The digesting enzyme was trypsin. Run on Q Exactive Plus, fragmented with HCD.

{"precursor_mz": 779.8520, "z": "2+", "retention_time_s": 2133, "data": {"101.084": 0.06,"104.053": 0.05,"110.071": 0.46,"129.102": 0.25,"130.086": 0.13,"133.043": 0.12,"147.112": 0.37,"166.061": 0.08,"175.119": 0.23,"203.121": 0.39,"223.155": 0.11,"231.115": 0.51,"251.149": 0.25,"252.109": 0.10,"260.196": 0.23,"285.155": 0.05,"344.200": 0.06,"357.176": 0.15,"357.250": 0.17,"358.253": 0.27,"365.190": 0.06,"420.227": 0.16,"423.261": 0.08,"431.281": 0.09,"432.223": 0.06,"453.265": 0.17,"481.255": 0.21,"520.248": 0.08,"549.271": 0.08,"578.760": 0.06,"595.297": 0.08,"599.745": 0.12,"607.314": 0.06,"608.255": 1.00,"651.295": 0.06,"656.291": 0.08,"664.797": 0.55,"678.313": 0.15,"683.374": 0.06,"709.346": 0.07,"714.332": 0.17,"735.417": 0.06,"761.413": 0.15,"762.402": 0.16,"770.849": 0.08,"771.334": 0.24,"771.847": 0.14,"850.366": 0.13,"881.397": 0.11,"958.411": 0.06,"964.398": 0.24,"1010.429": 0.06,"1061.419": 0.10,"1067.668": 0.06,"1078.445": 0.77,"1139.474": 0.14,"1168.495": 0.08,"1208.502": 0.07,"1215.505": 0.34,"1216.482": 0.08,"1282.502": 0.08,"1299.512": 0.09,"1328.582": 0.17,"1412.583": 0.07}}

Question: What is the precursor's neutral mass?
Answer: Taking the proton mass 1.00728 off the m/z and then multiplying by 2 gives 1557.689 Da.

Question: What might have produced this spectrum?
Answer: MVLHNNGDEEC(+57.02)LK 0.99

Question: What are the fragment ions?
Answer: 147.11 (y1), 260.20 (y2), 420.23 (y3), 549.27 (y4), 678.31 (y5), 850.37 (y7), 964.40 (y8), 1078.45 (y9), 1215.51 (y10), 608.26 (y10^2), 1328.58 (y11), 664.80 (y11^2), 714.33 (y12^2), 231.12 (b2), 344.20 (b3), 481.26 (b4), 595.30 (b5), 709.35 (b6), 881.40 (b8), 1010.43 (b9), 1139.47 (b10), 1299.51 (b11), 1412.58 (b12), 129.10 (y1-18), 130.09 (y1-17), 1061.42 (y9-17), 599.75 (y10-17^2), 656.29 (y11-17^2), 203.12 (a2), 453.27 (a4), 770.85 (parent-18^2), 771.33 (parent-17^2), 223.16 (int LH-28), 251.15 (int LH), 252.11 (int HN), 365.19 (int LHN), 104.05 (imm(M)), 110.07 (imm(H)), 133.04 (imm(C(cam)))

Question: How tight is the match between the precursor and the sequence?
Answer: The calculated m/z equals 779.8531; accordingly, the error equals -1.4 ppm.